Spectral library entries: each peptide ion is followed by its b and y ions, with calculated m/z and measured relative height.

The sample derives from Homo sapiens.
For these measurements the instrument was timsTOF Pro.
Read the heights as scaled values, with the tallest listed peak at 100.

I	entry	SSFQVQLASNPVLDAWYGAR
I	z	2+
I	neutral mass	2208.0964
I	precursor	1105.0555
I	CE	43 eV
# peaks
mz:246.156 int:61 y2
mz:466.241 int:55 y4
mz:549.267 int:62 b5
mz:652.320 int:15 y5
mz:723.357 int:100 y6
mz:790.409 int:49 b7
mz:838.384 int:54 y7
mz:861.446 int:41 b8
mz:1147.589 int:32 y10
mz:1419.702 int:43 y13
//

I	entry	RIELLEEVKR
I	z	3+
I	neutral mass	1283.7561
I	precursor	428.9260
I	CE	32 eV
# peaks
mz:303.214 int:34 y2
mz:399.235 int:68 b3
mz:402.282 int:38 y3
mz:512.319 int:25 b4
mz:531.325 int:30 y4
mz:625.403 int:34 b5
mz:660.367 int:100 y5
mz:754.446 int:43 b6
mz:773.452 int:28 y6
mz:886.536 int:8 y7
//

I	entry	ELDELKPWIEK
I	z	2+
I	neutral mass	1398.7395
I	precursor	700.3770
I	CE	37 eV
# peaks
mz:358.161 int:21 b3
mz:389.239 int:11 y3
mz:487.203 int:29 b4
mz:575.319 int:15 y4
mz:600.288 int:36 b5
mz:672.372 int:100 y5
mz:800.466 int:61 y6
mz:913.551 int:20 y7
mz:1011.515 int:17 b8
mz:1042.593 int:12 y8
mz:1157.620 int:7 y9
//

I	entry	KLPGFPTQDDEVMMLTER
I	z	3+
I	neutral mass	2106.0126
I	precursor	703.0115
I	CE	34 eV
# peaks
mz:242.186 int:21 b2
mz:304.162 int:87 y2
mz:396.261 int:56 b4
mz:405.209 int:39 y3
mz:435.248 int:59 b8++
mz:492.761 int:59 b9++
mz:518.293 int:65 y4
mz:543.329 int:60 b5
mz:550.275 int:74 b10++
mz:614.796 int:43 b11++
mz:649.334 int:59 y5
mz:729.850 int:39 b13++
mz:741.429 int:43 b7
mz:780.374 int:100 y6
mz:782.853 int:48 y13++
mz:856.387 int:28 y14++
mz:869.488 int:77 b8
mz:879.443 int:64 y7
mz:1008.485 int:46 y8
mz:1099.542 int:37 b10
mz:1123.512 int:53 y9
mz:1228.584 int:33 b11
mz:1238.539 int:23 y10
mz:1327.653 int:26 b12
//

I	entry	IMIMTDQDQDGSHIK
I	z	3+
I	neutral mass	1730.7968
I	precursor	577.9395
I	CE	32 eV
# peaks
mz:245.132 int:37 b2
mz:358.216 int:65 b3
mz:397.256 int:45 y3
mz:484.288 int:32 y4
mz:514.244 int:49 y9++
mz:541.309 int:71 y5
mz:571.757 int:53 y10++
mz:622.281 int:38 y11++
mz:656.336 int:39 y6
mz:744.343 int:100 y13++
mz:784.395 int:22 y7
mz:899.422 int:37 y8
mz:1027.480 int:38 y9
mz:1142.507 int:25 y10
mz:1243.555 int:26 y11
//

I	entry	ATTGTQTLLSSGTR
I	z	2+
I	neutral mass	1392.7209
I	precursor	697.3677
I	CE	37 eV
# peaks
mz:420.220 int:100 y4
mz:507.252 int:74 y5
mz:560.267 int:64 b6
mz:620.336 int:57 y6
mz:661.315 int:62 b7
mz:733.420 int:61 y7
mz:834.468 int:80 y8
mz:962.527 int:50 y9
mz:1063.574 int:56 y10
mz:1120.596 int:45 y11
mz:1221.643 int:55 y12
//

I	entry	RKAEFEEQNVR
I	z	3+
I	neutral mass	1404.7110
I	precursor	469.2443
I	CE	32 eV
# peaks
mz:356.240 int:70 b3
mz:388.230 int:67 y3
mz:485.283 int:64 b4
mz:516.289 int:73 y4
mz:632.352 int:60 b5
mz:645.331 int:100 y5
mz:761.394 int:60 b6
mz:774.374 int:68 y6
mz:890.437 int:51 b7
mz:921.442 int:43 y7
//

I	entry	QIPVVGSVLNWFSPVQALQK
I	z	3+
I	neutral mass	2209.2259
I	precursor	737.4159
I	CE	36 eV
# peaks
mz:392.240 int:91 y7++
mz:438.271 int:21 b4
mz:459.293 int:70 y4
mz:537.340 int:90 b5
mz:594.361 int:43 b6
mz:659.351 int:65 y11++
mz:681.393 int:99 b7
mz:686.420 int:100 y6
mz:780.461 int:62 b8
mz:783.472 int:94 y7
mz:870.504 int:95 y8
mz:893.545 int:9 b9
mz:985.049 int:42 y18++
mz:1007.588 int:94 b10
mz:1017.573 int:73 y9
mz:1203.652 int:51 y10
//

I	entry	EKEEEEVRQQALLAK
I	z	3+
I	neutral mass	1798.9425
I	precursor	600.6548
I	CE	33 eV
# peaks
mz:387.187 int:47 b3
mz:515.355 int:56 y5
mz:578.346 int:62 y10++
mz:643.305 int:100 b10++
mz:643.414 int:33 y6
mz:678.823 int:69 b11++
mz:707.388 int:79 y12++
mz:771.472 int:43 y7
mz:771.910 int:54 y13++
mz:827.426 int:14 b14++
mz:1029.485 int:26 b8
mz:1155.684 int:24 y10
mz:1469.723 int:36 b12
//

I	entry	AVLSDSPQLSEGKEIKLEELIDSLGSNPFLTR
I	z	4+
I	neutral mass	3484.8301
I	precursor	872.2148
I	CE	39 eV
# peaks
mz:276.167 int:54 y2
mz:317.190 int:100 y5++
mz:536.319 int:50 y4
mz:633.372 int:72 y5
mz:747.415 int:69 y6
mz:777.904 int:90 b15++
mz:798.399 int:30 b8
mz:834.447 int:31 y7
mz:891.468 int:84 y8
mz:1004.552 int:50 y9
mz:1091.584 int:20 y10
mz:1206.611 int:56 y11
mz:1241.650 int:7 b23++
mz:1244.668 int:53 y22++
mz:1558.312 int:7 y28++
mz:1601.828 int:7 y29++
//

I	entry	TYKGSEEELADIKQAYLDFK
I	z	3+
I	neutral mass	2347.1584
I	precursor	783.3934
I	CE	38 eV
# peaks
mz:294.181 int:7 y2
mz:462.701 int:81 b8++
mz:522.292 int:46 y4
mz:563.319 int:71 y9++
mz:612.275 int:66 b11++
mz:756.393 int:31 y6
mz:841.935 int:79 y14++
mz:884.451 int:37 y7
mz:924.395 int:23 b8
mz:978.483 int:41 y17++
mz:1012.546 int:47 y8
mz:1028.000 int:100 b18++
mz:1042.531 int:80 y18++
mz:1125.630 int:30 y9
mz:1311.694 int:44 y11
//